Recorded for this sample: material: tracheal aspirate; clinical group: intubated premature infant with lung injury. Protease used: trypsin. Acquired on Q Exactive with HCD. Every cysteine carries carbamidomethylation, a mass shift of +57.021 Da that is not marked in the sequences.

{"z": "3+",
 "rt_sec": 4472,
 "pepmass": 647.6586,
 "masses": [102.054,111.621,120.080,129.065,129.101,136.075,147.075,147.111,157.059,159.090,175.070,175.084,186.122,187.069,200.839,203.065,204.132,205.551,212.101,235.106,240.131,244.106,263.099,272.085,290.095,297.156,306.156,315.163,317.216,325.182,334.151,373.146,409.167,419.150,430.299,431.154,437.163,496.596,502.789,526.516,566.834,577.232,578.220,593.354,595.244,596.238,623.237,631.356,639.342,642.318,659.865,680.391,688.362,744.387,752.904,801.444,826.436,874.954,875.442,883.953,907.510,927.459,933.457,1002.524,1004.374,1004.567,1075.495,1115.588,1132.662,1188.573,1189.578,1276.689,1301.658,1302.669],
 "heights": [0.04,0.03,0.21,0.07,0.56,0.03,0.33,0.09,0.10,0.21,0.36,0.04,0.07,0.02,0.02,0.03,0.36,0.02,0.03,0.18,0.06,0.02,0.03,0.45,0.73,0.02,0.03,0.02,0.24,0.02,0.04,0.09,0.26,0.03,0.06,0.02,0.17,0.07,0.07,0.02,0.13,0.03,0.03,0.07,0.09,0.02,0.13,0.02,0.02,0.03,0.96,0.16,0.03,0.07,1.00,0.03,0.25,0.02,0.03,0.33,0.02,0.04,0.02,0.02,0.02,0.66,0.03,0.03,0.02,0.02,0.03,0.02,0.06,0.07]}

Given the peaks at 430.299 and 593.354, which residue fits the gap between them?
Spacing 163.055 -> tyrosine (Y), residue mass 163.063.

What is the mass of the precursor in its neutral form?
Computed: 1939.954 Da. Method: (m/z − 1.00728) × 3.

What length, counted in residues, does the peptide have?
A total of 17 residues.

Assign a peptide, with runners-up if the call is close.
SSDFWGEKPNLSYIIGK (99%)

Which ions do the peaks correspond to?
y13^2+	752.904
y12^2+	659.865
b3	290.095
y9	1004.567
y1-H2O	129.101
b3-H2O	272.085
b2	175.070
y2	204.132
y15^2+	883.953
a2	147.075
a4	409.167
y14^2+	826.436
y3	317.216
immonium F	120.080
immonium W	159.090
DF-CO internal	235.106
b4	437.163
y6	680.391
y10^2+	566.834
b5	623.237
b2-H2O	157.059
WGE internal	373.146
y1	147.111
a5	595.244
y13-NH3^2+	744.387
y2-H2O	186.122
y9^2+	502.789
y5	593.354
y4	430.299
FW internal	334.151
immonium E	102.054
y16^2+	927.459
immonium Y	136.075
PNLSYI internal	688.362
FW-CO internal	306.156
DF internal	263.099
SD internal	203.065
PN internal	212.101
b4-H2O	419.150
y15-NH3^2+	875.442
y11^2+	631.356
y10	1132.662
y8	907.510
PNL internal	325.182
GE internal	187.069
WG internal	244.106
GEK internal	315.163

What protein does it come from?
Complement C3 (C3, P01024), residues 1608 to 1624.

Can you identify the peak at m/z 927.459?
m/z 927.459 corresponds to y16^2+, i.e. the last 16 residues (SDFWGEKPNLSYIIGK), charge 2+.

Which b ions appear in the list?
b2, b3, b4 and b5.